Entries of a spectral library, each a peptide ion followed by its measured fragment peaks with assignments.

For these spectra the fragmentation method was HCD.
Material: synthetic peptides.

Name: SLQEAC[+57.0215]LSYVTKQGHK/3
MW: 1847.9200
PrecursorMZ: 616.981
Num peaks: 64
110.071 78 imm(H)
120.081 70
129.102 168 y1-18
130.087 57 y1-17
131.118 48
133.043 142 imm(C(cam))
136.076 137 imm(Y)
147.113 126 y1
173.128 999 a2
185.055 49
187.071 63
187.107 76
201.123 225 b2
202.082 75
212.067 62
213.051 58
218.150 89
223.109 47
228.135 66
229.116 86
230.077 531
230.113 82 internal QE-28
232.075 92 internal AC[+57.0215]
240.097 59 internal QE-18
241.082 66
242.150 280 internal LQ
244.165 59
246.127 90
246.180 104
258.109 175 internal QE
284.130 54
284.167 57 y2
312.117 74
329.146 150 internal QEA
329.183 47 b3
341.192 84 y3
343.107 74
361.112 61
372.176 184
381.139 126
384.188 51
398.165 51
404.249 137
451.242 57 y4-18
452.226 71 y4-17
469.251 117 y4
472.147 61
499.287 136
524.289 90 y9^2
552.288 53
570.299 52
580.822 71 y10^2
597.349 95 y5
660.839 59 y11^2
696.365 49 y12^2
698.394 264 y6
718.407 162
797.464 152 y7
816.403 67 y14-17^2
817.484 92
904.508 199
960.524 118 y8
1047.560 229 y9
1160.644 73 y10
P(correct): 99%

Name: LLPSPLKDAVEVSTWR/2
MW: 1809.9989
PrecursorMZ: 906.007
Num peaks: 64
120.080 52
129.102 146
136.076 32
147.113 37
157.097 50 internal PS-28
167.081 29 internal PS-18
175.119 54 y1
183.149 78 internal LP-28
185.092 123 internal PS
185.164 26
199.180 172 a2
201.123 26
211.144 96 internal LP
213.159 27
215.138 38
227.176 102 b2
242.113 33
264.135 45
280.166 30 internal LPS-18
284.159 45
298.175 32 internal LPS
300.155 34 internal AVE
315.202 36
339.238 87 internal PLK
355.198 58
367.234 35
385.206 31
395.229 73 internal LPSP
454.266 38 internal PLKD
523.322 30 internal PSPLK
549.281 75 y4
588.317 40
595.815 132 y10^2
638.349 32 internal PSPLKD
648.347 97 y5
652.353 57 y11^2
691.872 35 y12-18^2
700.739 32
700.880 643 y12^2
735.396 46 y13-18^2
744.396 205 y13^2
749.386 102
777.389 139 y6
783.920 148 y14-18^2
792.923 999 y14^2
849.465 121 y15^2
876.452 122 y7
880.419 49
897.001 32 prec-18^2
947.494 223 y8
981.432 28
1062.520 443 y9
1080.544 32
1129.586 38
1190.616 226 y10
1195.562 27
1292.618 235
1303.693 72 y11
1400.757 235 y12
1401.735 113
1439.686 31
1487.790 82 y13
1584.842 212 y14
1585.823 109
P(correct): 99%

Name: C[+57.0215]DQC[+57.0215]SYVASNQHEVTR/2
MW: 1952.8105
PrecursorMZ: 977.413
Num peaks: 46
102.738 49
138.728 57
144.915 56
181.511 112
291.148 107
375.234 226 y3
376.515 117
404.123 226 b3
405.494 114
501.066 106
504.278 149 y4
545.246 112
553.911 120
567.466 121
569.335 137
587.166 121
613.764 107
635.009 129
641.345 172 y5
648.284 124
775.858 127 y13^2
796.233 123 b6-18
831.377 186 y14-17^2
839.884 147 y14^2
840.390 303
845.407 123
874.086 117
913.323 182 b7
916.390 141
945.088 131
960.403 209
968.405 351 prec-18^2
968.902 829 prec-17^2
970.472 519 y8
984.349 127 b8
1024.493 114 y9-17
1041.509 999 y9
1044.805 125
1140.572 507 y10
1152.886 127
1303.645 350 y11
1326.327 115
1390.664 438 y12
1504.427 120
1550.718 138 y13
1660.207 118
P(correct): 99%

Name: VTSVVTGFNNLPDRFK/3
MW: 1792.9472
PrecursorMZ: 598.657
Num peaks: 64
120.081 87 imm(F)
127.085 55
128.107 99
129.102 100 y1-18
147.113 68 y1
155.081 159
159.113 75 internal SV-28
173.091 44
173.128 319 a2
183.112 78 b2-18
187.108 71 internal SV
198.122 41
199.181 96
201.123 307 b2
226.119 126
227.176 58
233.165 60
252.134 50
270.145 169 b3-18
286.174 50 internal SVV
294.181 46 y2
369.212 69 b4-18
387.221 59 b4
450.279 47 y3
485.737 177
486.238 217
553.958 65
586.984 46
590.287 99
592.658 73 prec-18^3
593.315 55
604.316 117 y10^2
610.248 51
654.838 409 y11^2
662.361 273 y5
685.371 43
704.373 629 y12^2
723.337 42
742.397 92
745.388 57 y13-17^2
753.909 158 y13^2
767.394 49
775.439 53 y6
783.408 42
788.411 42 y14-18^2
788.915 90 y14-17^2
797.423 919 y14^2
797.924 999 y14^2 M+1
811.505 79
812.358 55
812.843 101
830.439 42
840.928 47
841.441 47
847.946 303 y15^2
848.448 389 y15^2 M+1
960.504 49
969.533 90
970.469 195
971.470 245
1003.536 44 y8
1042.523 42
1207.627 44 y10
1308.676 55 y11
P(correct): 99%

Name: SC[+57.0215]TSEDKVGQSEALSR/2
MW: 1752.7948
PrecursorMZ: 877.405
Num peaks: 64
105.066 147
129.103 147
131.081 29
171.076 58 internal TS-18
175.118 107 y1
182.452 30
189.086 60 internal TS
213.032 96
217.082 30 internal SE
220.075 57 a2
226.118 59
244.129 90 internal DK
245.124 33 y2-17
248.070 352 b2
258.108 214
262.150 93 y2
300.118 46
331.107 56 b3-18
332.107 67 internal SED
349.117 97 b3
359.098 33
373.173 34 internal EDK
375.231 33 y3
400.128 39
415.146 44
418.138 51 b4-18
433.155 80 internal TSED
446.272 207 y4
537.797 64 y10^2
541.257 31
575.315 35 y5
595.312 36 y11^2
632.526 29
639.347 31
642.319 37
660.308 29
662.349 140 y6
691.464 30
703.352 33 y13^2
745.360 40 y14-17^2
753.871 61 y14^2
773.376 38 y7-17
790.406 97 y7
829.412 46 y8-18
847.426 999 y8
868.896 38 prec-17^2
889.368 78 b8-18
891.960 28
907.373 81 b8
928.478 31 y9-18
946.494 542 y9
965.538 30
1057.567 34 y10-17
1060.485 28
1074.592 303 y10
1189.615 239 y11
1300.661 39 y12-18
1318.666 86 y12
1387.620 42
1388.681 34
1405.690 143 y13
1460.467 29
1488.719 30 y14-18
1506.742 119 y14
P(correct): 99%

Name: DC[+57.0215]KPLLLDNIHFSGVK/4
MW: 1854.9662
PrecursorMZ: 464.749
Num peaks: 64
110.071 194 imm(H)
115.087 138
120.081 127 imm(F)
129.102 511 y1-18
130.086 291 y1-17
133.061 242
147.113 392 y1
183.112 80
183.149 175 internal PL-28
199.181 261 internal LL-28
200.140 124
201.123 144 internal LD-28
211.144 199 internal PL
227.176 96 internal LL
229.118 185 internal LD
230.077 304 internal DN
248.069 85 a2
255.131 71
276.065 291 b2
285.136 105 internal HF
293.654 444
303.203 101 y3
311.243 169
324.228 150 internal PLL
327.686 166
337.684 240 y6^2
339.238 167 internal KPL
343.161 318 internal LDN
350.195 166
386.149 104 b3-18
390.235 276 y4
394.226 97 y7^2
404.158 97 b3
424.327 81
428.250 87
451.248 336 y8^2
452.320 92 internal KPLL
456.244 85 internal LLDN
456.732 82
472.219 84
479.302 93
480.219 105 internal DNIH
500.253 175 y9-17^2
501.205 125
508.761 942 y9^2
514.245 72
523.287 267
528.256 144
537.307 522 y5
556.792 114 y10-17^2
565.304 969 y10^2
586.303 72 a5
593.305 73
614.296 411 b5
621.845 178 y11^2
636.372 95
674.362 999 y6
726.914 90 y13^2
727.383 204 b6
787.446 184 y7
870.415 89
901.487 157 y8
983.491 83
1016.517 259 y9
P(correct): 99%